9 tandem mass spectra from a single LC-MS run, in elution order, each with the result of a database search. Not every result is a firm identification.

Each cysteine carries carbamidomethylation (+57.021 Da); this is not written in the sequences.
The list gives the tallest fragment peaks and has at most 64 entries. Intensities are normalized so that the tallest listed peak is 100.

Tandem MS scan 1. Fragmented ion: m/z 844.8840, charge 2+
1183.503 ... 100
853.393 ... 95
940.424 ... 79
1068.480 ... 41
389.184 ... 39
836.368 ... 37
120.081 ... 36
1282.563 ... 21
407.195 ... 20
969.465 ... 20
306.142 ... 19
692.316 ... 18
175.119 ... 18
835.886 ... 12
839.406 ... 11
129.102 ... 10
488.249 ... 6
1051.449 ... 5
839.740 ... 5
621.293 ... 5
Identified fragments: 120.08 = imm F | 175.12 = y1 | 306.14 = b3 | 389.18 = b4-18 | 407.20 = b4 | 488.25 = b5-18 | 621.29 = b6 | 692.32 = y12^2+ | 835.89 = p-18^2+ | 836.37 = b8 | 853.39 = y7 | 940.42 = y8 | 1051.45 = y9-17 | 1068.48 = y9 | 1183.50 = y10 | 1282.56 = y11
Proposed sequence: TGFTVDQSPTNNHDR
How sure: 99%
Not ruled out: nothing close
Calculated mass: 1687.7550 Da; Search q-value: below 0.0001

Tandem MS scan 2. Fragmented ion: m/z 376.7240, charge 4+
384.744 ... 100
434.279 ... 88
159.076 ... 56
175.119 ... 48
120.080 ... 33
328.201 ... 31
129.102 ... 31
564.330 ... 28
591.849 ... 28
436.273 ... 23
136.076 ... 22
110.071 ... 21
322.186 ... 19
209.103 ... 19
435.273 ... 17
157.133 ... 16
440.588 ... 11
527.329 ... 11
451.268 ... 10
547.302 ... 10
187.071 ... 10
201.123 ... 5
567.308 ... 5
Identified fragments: 110.07 = imm H | 157.13 = a2 | 175.12 = y1 | 209.10 = AH internal | 322.19 = b3 | 328.20 = y5^2+ | 384.74 = y6^2+ | 434.28 = y7^2+ | 440.59 = y11^3+ | 527.33 = y9^2+ | 591.85 = y10^2+
Proposed sequence: LAHESVVLLRPNR
How sure: 99%
Not ruled out: nothing close
Calculated mass: 1502.8681 Da; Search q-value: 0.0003

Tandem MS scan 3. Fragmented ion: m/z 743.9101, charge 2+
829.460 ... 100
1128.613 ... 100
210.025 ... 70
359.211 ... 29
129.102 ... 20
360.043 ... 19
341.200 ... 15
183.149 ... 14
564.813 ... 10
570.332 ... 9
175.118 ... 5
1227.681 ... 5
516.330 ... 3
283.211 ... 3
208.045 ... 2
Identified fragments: 175.12 = y1 | 341.20 = b3-18 | 359.21 = b3 | 564.81 = y10^2+ | 570.33 = y5 | 1128.61 = y10 | 1227.68 = y11
Proposed sequence: KMVPAYNLPQAVR
How sure: 90%
Not ruled out: nothing close
Calculated mass: 1485.8126 Da; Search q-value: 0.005

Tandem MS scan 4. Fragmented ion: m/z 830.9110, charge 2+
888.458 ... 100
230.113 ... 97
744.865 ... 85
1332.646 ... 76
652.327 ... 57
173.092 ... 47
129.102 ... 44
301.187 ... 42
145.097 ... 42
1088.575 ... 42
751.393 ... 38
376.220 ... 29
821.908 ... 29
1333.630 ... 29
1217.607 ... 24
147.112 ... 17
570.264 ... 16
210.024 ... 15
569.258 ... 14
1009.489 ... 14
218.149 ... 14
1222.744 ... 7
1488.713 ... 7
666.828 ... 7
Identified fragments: 129.10 = y1-18 | 145.10 = a2 | 147.11 = y1 | 173.09 = b2 | 218.15 = y2 | 230.11 = b3 | 301.19 = y3-18 | 376.22 = y4 | 652.33 = y6 | 666.83 = y12^2+ | 744.87 = y14^2+ | 751.39 = y7 | 821.91 = p-18^2+ | 888.46 = y8 | 1009.49 = b10 | 1088.58 = y10 | 1217.61 = y11 | 1332.65 = y12 | 1488.71 = y14
Proposed sequence: TAGVDESIHVFEGTAK
How sure: 99%
Not ruled out: nothing close
Calculated mass: 1659.8104 Da; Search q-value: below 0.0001

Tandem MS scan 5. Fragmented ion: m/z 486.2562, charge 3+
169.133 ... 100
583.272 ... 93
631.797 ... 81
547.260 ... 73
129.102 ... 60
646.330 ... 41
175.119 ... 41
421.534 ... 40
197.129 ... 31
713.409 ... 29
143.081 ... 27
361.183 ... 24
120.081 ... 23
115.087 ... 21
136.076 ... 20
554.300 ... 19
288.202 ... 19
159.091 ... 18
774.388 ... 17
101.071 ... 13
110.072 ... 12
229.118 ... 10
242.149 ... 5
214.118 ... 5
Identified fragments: 101.07 = imm Q | 115.09 = a2 | 143.08 = b2 | 159.09 = imm W | 175.12 = y1 | 214.12 = b3 | 242.15 = AAV internal | 361.18 = y3 | 547.26 = y4 | 646.33 = y5 | 774.39 = y6
Proposed sequence: AAAVEQLQVWGER
How sure: 99%
Not ruled out: nothing close
Calculated mass: 1455.7470 Da; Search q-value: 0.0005

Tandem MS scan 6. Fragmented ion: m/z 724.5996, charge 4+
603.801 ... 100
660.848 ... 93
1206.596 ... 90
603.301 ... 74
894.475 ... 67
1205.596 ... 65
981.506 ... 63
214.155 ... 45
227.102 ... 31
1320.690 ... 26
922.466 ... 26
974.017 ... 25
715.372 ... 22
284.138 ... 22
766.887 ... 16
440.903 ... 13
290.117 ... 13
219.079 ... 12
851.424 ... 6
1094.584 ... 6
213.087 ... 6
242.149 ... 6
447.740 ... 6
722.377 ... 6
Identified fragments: 213.09 = PD internal | 219.08 = b2 | 227.10 = PE internal | 290.12 = b3 | 440.90 = y12^3+ | 447.74 = y8^2+ | 603.80 = y11-17^2+ | 660.85 = y12^2+ | 766.89 = y14^2+ | 894.48 = y8 | 981.51 = y9 | 1094.58 = y10 | 1206.60 = y11-17 | 1320.69 = y12
Proposed sequence: SMAANPIVFACSNPDPEISPELAHATR
How sure: 90%
Not ruled out: nothing close
Calculated mass: 2894.3691 Da; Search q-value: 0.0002

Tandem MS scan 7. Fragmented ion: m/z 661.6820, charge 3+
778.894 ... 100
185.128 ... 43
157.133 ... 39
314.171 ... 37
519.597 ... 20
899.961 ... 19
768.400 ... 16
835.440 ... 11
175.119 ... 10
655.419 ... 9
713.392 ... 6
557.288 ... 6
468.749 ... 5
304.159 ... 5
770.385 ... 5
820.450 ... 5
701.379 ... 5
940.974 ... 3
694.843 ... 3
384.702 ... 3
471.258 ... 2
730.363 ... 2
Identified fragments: 157.13 = a2 | 175.12 = y1 | 185.13 = b2 | 304.16 = y2 | 314.17 = b3 | 468.75 = y7^2+ | 694.84 = y11^2+ | 730.36 = y12^2+ | 770.39 = y13-17^2+ | 778.89 = y13^2+ | 835.44 = y14^2+ | 899.96 = y15^2+
Proposed sequence: ALELPAHLSDLFSREER
How sure: 99%
Not ruled out: nothing close
Calculated mass: 1982.0221 Da; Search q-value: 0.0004

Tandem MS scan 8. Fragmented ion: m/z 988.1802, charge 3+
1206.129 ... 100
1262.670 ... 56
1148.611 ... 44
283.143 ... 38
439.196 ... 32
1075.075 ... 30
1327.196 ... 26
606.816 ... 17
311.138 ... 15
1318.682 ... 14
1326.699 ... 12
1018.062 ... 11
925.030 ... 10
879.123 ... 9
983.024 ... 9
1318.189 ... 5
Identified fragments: 283.14 = a2 | 311.14 = b2 | 439.20 = b3 | 925.03 = y16^2+ | 1018.06 = y18^2+ | 1075.08 = y19^2+ | 1148.61 = y20^2+ | 1206.13 = y21^2+ | 1262.67 = y22^2+ | 1318.19 = y23-17^2+ | 1318.68 = y23-17^2+ M+1 | 1326.70 = y23^2+ | 1327.20 = y23^2+ M+1
Proposed sequence: YFQIDFNADENVRPLLAGQQLNQLR
How sure: 90%
Not ruled out: nothing close
Calculated mass: 2961.5097 Da; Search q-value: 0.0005

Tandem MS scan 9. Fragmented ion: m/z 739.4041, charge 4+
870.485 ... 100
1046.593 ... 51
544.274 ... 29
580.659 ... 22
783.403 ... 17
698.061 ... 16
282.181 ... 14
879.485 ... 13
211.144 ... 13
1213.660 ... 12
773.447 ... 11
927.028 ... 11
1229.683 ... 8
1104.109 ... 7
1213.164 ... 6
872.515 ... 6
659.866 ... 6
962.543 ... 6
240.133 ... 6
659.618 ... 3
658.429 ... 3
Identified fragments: 211.14 = PI internal | 240.13 = PAA internal | 282.18 = PIA internal | 544.27 = PIAFD internal | 580.66 = y16^3+ | 658.43 = y5 | 659.62 = y25^4+ | 659.87 = y25^4+ M+1 | 698.06 = y20^3+ | 773.45 = y6 | 870.49 = y16^2+ | 872.52 = y7 | 927.03 = y17^2+ | 962.54 = y18^2+ | 1046.59 = y20^2+ | 1104.11 = y21^2+ | 1213.16 = y23^2+ | 1213.66 = y23^2+ M+1 | 1229.68 = y11
Proposed sequence: GVYPIAFDPAALPADKVSQAAVDELLKR
How sure: 45%
Not ruled out: GVYPIAFDPAALPADKVSQAAVDELIKR - 45%
The sequence fits with Ile and with Leu.

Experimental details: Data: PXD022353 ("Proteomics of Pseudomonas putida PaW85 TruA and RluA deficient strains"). The sample comes from Pseudomonas putida KT2440. Experimental condition: strain: PaW85 (KT2440 isogenic); material: whole cells; genotype: wild type; medium: M9 glucose + casamino acids; time: mid-log phase. Digestion protease: trypsin. Spectrometer: LTQ Orbitrap XL.